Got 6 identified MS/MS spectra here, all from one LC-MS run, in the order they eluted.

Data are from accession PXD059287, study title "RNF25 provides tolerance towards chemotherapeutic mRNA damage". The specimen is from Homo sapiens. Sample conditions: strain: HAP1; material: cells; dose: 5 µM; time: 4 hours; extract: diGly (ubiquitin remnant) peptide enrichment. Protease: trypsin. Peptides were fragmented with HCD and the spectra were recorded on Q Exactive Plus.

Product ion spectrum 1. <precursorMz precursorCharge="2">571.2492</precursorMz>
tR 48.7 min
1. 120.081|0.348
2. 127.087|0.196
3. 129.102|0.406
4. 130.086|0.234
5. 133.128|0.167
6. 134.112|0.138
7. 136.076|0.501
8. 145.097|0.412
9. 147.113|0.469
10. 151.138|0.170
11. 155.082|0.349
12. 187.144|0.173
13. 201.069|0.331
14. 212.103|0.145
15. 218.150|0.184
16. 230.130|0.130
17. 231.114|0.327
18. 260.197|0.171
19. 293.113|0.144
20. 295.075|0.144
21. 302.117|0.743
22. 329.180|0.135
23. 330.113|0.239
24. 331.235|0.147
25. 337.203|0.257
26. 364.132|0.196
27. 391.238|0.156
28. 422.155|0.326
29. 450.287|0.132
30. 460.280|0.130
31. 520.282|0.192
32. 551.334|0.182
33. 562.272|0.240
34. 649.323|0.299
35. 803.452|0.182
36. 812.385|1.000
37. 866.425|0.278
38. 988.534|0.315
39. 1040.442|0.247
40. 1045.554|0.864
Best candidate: TC[+125.0477]YEEMLK (strong, 90%)
Annotation:
y1 +K	147.113
y2 +L	260.197
y3 +M	391.238
y4 +E	520.282
y5 +E	649.323
y6 +Y	812.385
y7 +C[+125.0477]	1040.442
b2 +TC[+125.0477]	330.113
y1-H2O	129.102
y1-NH3	130.086
a2	302.117
internal YEE	422.155
imm Y	136.076

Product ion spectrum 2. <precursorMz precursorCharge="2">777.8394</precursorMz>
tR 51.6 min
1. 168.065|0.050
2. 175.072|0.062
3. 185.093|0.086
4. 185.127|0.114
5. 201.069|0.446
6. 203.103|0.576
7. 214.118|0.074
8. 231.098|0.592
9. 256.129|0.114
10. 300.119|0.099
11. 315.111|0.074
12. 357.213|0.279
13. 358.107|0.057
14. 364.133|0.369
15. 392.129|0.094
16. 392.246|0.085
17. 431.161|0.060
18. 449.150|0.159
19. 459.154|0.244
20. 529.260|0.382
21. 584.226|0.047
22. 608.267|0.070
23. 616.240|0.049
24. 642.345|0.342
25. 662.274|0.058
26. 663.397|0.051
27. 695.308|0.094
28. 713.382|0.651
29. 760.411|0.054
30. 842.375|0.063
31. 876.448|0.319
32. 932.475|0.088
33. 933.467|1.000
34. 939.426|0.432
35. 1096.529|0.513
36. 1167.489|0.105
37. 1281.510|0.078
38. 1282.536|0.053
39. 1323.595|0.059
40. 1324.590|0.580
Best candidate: SSVNC[+125.0477]PFSSQDMK (strong, 90%)
Annotation:
y5	608.267
y6 +S	695.308
y7 +F	842.375
y8 +P	939.426
y9 +C[+125.0477]	1167.489
y10 +N	1281.510
b2 +SS	175.072
b5 +VNC[+125.0477]	616.240
b3-H2O	256.129

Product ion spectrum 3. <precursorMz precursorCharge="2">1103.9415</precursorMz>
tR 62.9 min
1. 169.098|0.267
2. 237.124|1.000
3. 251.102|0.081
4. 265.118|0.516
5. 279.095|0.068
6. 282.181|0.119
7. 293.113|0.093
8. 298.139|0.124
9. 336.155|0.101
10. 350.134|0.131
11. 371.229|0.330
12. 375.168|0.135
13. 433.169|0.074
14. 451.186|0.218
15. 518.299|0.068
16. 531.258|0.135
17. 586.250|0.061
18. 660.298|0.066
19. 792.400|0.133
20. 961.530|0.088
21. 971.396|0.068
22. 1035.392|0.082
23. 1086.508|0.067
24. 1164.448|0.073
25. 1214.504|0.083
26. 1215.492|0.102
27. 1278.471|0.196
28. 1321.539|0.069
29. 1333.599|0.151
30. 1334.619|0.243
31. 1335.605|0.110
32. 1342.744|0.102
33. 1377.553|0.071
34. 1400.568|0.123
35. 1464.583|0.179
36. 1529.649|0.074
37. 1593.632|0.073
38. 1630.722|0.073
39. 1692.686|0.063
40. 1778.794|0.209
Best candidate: TYADYESVNEC[+125.0477]M[+15.9949]EGVC[+125.0477]K (strong, 90%)
Annotation:
y2 +C[+125.0477]K	375.168
y4 +GV	531.258
y5 +E	660.298
y7 +C[+125.0477]M[+15.9949]	1035.392
y8 +E	1164.448
y9 +N	1278.471
y10 +V	1377.553
y11 +S	1464.583
y12 +E	1593.632
b2 +TY	265.118
b3 +A	336.155
b4 +D	451.186
y7-CH4SO	971.396
y13-CH4SO	1692.686
b4-H2O	433.169
a2	237.124
internal DY-CO	251.102
internal DY	279.095
internal YE	293.113
internal YAD	350.134

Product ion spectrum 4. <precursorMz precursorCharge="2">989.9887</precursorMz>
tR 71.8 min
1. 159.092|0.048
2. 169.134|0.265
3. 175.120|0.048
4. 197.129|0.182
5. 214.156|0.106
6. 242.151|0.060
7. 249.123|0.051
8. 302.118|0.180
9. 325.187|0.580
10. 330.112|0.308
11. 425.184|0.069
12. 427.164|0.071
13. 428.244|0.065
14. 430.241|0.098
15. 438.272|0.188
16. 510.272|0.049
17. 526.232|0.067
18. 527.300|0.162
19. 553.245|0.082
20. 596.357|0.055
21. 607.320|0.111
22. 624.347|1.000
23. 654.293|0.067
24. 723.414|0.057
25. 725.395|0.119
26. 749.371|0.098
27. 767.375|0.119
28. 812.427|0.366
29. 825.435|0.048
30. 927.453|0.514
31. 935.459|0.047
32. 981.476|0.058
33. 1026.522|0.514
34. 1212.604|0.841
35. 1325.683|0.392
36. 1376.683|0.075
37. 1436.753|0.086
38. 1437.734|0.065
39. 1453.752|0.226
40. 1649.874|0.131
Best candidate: TC[+125.0477]PVQLWVDSTPPPGTR (strong, 90%)
Annotation:
y1 +R	175.120
y4 +PGT	430.241
y6 +PP	624.347
y7 +T	725.395
y8 +S	812.427
y9 +D	927.453
y10 +V	1026.522
y11 +W	1212.604
y12 +L	1325.683
y13 +Q	1453.752
y15 +PV	1649.874
y15²⁺	825.435
b2 +TC[+125.0477]	330.112
b3 +P	427.164
b4 +V	526.232
b5 +Q	654.293
b6 +L	767.375
y5-NH3	510.272
y6-NH3	607.320
b6-H2O	749.371
a2	302.118
precursor-NH3²⁺	981.476
internal PV-CO	169.134
internal PV	197.129
internal QL-CO	214.156
internal QL	242.151
internal PVQ	325.187
internal C[+125.0477]PV	425.184
internal PVQL	438.272
internal VQLW	527.300
internal C[+125.0477]PVQ	553.245
imm W	159.092

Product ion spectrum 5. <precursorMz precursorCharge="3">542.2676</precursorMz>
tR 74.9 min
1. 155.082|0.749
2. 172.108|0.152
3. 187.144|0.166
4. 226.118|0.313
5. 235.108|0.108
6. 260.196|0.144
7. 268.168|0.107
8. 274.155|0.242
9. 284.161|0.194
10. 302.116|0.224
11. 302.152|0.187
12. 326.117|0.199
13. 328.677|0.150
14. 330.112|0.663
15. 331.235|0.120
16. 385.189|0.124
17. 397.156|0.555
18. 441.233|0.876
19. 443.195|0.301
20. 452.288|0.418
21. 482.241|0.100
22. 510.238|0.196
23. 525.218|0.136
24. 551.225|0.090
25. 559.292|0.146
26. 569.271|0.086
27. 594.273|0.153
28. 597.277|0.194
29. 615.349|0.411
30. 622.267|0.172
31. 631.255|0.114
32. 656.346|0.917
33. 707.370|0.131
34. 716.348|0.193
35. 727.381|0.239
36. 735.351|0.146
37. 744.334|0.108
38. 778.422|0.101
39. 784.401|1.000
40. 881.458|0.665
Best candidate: TC[+125.0477]LPGFPGAPC[+125.0477]AIK (strong, 90%)
Annotation:
y2 +IK	260.196
y3 +A	331.235
y4 +C[+125.0477]	559.292
y5 +P	656.346
y5²⁺	328.677
y6 +A	727.381
y7 +G	784.401
y8 +P	881.458
y8²⁺	441.233
b2 +TC[+125.0477]	330.112
b3 +L	443.195
b5 +PG	597.277
b6 +F	744.334
a2	302.116
a6	716.348
internal PG	155.082
internal PGA	226.118
internal LPG	268.168
internal PGF	302.152
internal PC[+125.0477]	326.117
internal APC[+125.0477]	397.156
internal PC[+125.0477]AI	510.238
internal PGAPC[+125.0477]	551.225
internal PGAPC[+125.0477]A	622.267

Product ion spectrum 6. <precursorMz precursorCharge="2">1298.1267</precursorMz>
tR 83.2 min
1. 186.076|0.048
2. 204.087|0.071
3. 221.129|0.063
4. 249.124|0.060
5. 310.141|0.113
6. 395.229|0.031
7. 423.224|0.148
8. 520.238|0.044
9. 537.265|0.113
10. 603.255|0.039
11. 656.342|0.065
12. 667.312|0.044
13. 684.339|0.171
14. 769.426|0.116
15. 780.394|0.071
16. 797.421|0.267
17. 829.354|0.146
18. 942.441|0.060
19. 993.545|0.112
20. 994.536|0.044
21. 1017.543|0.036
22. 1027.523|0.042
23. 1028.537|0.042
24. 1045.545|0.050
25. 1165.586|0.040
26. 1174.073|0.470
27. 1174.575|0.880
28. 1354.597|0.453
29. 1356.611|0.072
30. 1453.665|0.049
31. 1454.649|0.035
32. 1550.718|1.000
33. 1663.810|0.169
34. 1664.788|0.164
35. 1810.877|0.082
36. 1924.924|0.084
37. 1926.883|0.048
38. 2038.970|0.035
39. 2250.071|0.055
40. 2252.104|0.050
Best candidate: TFPPDLNFLPVPGEELPEEC[+125.0477]AR (strong, 90%)
Annotation:
y4	603.255
y6 +PE	829.354
y7 +L	942.441
y11	1354.597
y12 +V	1453.665
y13 +P	1550.718
y14 +L	1663.810
y15 +F	1810.877
y16 +N	1924.924
y19 +PDL	2250.071
y20²⁺ +P	1174.073
b2 +TF	249.124
b9	1045.545
b9-H2O	1027.523
a2	221.129
a9	1017.543
internal PPD	310.141
internal PPDL	423.224
internal PPDLN	537.265
internal PPDLNF	684.339
y20²⁺ iso1	1174.575